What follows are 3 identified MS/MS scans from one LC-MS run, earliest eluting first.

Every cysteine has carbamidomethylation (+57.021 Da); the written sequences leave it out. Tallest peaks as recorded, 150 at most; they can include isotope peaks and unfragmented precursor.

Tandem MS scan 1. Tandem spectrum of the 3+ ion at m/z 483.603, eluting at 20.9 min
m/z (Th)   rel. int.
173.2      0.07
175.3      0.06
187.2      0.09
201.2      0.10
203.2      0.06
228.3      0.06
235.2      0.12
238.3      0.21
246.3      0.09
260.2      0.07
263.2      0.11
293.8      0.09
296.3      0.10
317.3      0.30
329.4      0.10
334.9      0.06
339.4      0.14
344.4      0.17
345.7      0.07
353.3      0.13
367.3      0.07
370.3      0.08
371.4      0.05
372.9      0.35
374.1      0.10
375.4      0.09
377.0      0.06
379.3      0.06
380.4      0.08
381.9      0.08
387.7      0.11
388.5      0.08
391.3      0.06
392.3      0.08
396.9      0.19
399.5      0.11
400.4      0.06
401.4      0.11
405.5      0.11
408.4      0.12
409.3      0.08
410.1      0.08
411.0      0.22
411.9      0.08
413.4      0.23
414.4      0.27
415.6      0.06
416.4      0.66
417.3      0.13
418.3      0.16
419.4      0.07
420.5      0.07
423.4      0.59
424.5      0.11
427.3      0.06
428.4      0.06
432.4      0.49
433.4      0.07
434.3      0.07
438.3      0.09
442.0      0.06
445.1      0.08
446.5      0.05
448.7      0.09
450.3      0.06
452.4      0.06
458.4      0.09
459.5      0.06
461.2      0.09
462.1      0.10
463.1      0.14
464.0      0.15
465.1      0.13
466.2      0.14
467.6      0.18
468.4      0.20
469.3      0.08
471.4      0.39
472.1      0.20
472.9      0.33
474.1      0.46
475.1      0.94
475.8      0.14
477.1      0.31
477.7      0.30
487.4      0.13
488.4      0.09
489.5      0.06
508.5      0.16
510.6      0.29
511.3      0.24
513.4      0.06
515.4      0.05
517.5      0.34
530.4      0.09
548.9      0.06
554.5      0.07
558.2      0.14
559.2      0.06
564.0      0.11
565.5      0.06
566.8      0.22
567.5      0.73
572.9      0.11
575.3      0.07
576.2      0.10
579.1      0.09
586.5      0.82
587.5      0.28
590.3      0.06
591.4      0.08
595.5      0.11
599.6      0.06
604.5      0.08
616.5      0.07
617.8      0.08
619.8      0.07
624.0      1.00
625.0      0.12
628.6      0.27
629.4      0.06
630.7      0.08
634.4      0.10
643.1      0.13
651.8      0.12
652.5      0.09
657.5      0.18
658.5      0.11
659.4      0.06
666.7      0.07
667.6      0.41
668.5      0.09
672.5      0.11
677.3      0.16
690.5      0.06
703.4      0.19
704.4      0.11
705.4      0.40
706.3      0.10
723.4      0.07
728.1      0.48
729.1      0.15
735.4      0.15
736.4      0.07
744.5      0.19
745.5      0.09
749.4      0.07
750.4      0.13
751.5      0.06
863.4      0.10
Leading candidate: TSKDTTASAVAVGLK
Est. probability: 0.99
Close rivals: none close
Fragment matches: 586.5 = y_6, 416.4 = y_4, 423.4 = b_9-H2O^2+, 432.4 = b_9^2+, 705.4 = b_7, 372.9 = y_8^2+, 517.5 = b_11^2+, 472.9 = b_10-H2O^2+, 317.3 = y_3 or b_3, 587.5 = y_6 iso1, 566.8 = y_12^2+ or b_12^2+, 744.5 = y_8, 396.9 = b_8^2+, 657.5 = y_7, 353.3 = b_7^2+, 417.3 = y_4 iso1, 487.4 = y_5, 408.4 = y_9^2+, 595.5 = b_13^2+, 863.4 = b_9, 329.4 = y_7^2+, 634.4 = b_6, 706.3 = b_7 iso1, 745.5 = y_8 iso1, 260.2 = y_2

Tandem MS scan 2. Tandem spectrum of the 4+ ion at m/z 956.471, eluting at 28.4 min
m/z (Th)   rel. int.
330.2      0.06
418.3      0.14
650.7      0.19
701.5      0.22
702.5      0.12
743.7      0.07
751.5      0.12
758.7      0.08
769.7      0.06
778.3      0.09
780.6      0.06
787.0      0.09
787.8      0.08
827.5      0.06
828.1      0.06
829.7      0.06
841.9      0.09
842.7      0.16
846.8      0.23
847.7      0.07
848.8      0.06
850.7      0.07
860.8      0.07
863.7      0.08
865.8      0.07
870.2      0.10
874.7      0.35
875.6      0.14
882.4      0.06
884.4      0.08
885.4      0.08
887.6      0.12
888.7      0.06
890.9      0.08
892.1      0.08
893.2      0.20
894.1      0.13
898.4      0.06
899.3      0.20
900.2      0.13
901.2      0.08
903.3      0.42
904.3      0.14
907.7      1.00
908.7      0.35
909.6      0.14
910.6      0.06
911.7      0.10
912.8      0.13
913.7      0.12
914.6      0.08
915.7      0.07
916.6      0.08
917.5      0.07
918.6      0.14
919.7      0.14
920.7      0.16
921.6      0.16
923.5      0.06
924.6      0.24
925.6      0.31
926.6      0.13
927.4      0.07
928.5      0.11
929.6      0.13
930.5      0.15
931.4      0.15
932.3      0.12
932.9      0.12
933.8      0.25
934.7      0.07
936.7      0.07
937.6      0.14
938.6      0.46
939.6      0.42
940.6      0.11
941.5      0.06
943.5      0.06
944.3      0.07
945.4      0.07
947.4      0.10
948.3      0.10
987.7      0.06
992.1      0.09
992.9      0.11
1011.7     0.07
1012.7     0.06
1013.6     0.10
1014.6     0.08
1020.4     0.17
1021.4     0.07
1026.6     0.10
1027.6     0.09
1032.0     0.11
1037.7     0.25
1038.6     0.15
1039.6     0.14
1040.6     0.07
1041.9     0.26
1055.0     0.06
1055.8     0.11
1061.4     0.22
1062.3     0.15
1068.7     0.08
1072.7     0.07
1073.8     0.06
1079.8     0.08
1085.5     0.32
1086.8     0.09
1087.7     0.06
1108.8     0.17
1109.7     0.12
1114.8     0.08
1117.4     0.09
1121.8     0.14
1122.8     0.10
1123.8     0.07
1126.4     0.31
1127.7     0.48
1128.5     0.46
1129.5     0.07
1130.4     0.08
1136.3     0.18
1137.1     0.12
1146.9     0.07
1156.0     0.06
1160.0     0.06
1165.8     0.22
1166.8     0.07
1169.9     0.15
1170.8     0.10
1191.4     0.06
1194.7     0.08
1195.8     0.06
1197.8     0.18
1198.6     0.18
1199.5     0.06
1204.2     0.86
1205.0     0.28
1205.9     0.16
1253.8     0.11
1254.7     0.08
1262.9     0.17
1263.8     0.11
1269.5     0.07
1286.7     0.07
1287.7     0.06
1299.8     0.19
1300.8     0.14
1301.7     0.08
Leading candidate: TIDLGAAAHYTGDKASPDQNASTHTPQSSAKPSVPSSK
Est. probability: 0.99
Close rivals: none close
Fragment matches: 1127.7 = y_34^3+, 874.7 = b_26^3+, 1126.4 = y_22^2+, 701.5 = y_7, 1299.8 = y_13, 1262.9 = b_25^2+, 1300.8 = y_13 iso1, 418.3 = y_4, 702.5 = y_7 iso1, 1013.6 = b_10, 787.0 = b_16^2+, 1014.6 = b_10 iso1, 1286.7 = b_13, 330.2 = b_3, 1287.7 = b_13 iso1

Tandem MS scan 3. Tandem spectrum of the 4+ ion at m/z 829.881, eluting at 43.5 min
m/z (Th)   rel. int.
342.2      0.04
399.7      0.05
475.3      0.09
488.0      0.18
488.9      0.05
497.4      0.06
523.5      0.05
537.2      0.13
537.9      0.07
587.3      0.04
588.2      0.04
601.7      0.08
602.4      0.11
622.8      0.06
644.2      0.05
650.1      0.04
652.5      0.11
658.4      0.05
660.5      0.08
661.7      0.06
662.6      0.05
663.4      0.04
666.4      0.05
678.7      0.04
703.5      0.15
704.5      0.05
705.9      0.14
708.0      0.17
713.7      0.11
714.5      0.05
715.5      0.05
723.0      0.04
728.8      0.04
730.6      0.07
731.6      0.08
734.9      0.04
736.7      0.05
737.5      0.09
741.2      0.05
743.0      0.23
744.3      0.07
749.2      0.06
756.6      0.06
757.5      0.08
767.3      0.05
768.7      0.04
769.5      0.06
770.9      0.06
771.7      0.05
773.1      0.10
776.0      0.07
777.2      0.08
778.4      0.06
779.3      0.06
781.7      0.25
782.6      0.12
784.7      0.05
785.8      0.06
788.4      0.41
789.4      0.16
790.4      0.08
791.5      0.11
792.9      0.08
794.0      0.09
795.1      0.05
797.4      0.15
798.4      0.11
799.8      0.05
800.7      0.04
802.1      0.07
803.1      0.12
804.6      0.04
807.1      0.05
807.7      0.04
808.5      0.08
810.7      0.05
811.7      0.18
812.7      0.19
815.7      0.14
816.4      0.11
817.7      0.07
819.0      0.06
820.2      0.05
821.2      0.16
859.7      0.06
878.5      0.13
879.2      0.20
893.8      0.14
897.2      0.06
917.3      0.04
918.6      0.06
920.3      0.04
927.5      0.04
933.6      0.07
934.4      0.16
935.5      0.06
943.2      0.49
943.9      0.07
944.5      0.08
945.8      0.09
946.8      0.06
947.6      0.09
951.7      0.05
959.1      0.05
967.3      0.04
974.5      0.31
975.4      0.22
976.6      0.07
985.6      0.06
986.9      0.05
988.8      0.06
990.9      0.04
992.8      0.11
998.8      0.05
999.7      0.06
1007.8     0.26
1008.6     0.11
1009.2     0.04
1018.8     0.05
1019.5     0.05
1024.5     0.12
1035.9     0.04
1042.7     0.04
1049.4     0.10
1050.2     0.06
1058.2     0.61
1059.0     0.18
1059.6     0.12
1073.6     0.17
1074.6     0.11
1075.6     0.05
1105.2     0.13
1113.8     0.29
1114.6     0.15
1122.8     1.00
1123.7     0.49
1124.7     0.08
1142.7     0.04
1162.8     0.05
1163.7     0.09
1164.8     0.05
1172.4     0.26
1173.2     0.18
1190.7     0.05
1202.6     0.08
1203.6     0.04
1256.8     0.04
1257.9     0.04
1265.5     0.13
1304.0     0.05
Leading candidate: HVEMYQWVETEESNEYTEDGQVKKETK
Est. probability: 0.90
Close rivals: none close
Fragment matches: 1122.8 = y_19^2+, 1058.2 = y_18^2+, 943.2 = y_16^2+, 788.4 = b_6, 974.5 = b_7, 1172.4 = y_20^2+, 1007.8 = y_17^2+, 975.4 = b_7 iso1, 488.0 = b_7^2+, 1073.6 = b_8, 789.4 = b_6 iso1, 705.9 = y_18^3+, 1265.5 = y_21^2+, 878.5 = y_15^2+, 713.7 = y_12^2+, 652.5 = b_10^2+, 1074.6 = b_8 iso1, 1202.6 = b_9, 660.5 = b_5, 497.4 = b_4, 1203.6 = b_9 iso1

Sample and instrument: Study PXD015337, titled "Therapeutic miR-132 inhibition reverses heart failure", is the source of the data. The material is from Rattus norvegicus. Neonatal rat cardiomyocytes were transfected with pre-miR-132 or a negative control miRNA to study how miR-132 overexpression changes the membrane proteome. The proteomic data support a larger study of antimiR-132 as a heart failure therapy. Experimental condition: material: neonatal rat cardiomyocytes, membrane protein fraction. The protease used was trypsin. Data were collected on Orbitrap Fusion Lumos. MS2 resolution: low (0.5 m/z tolerance).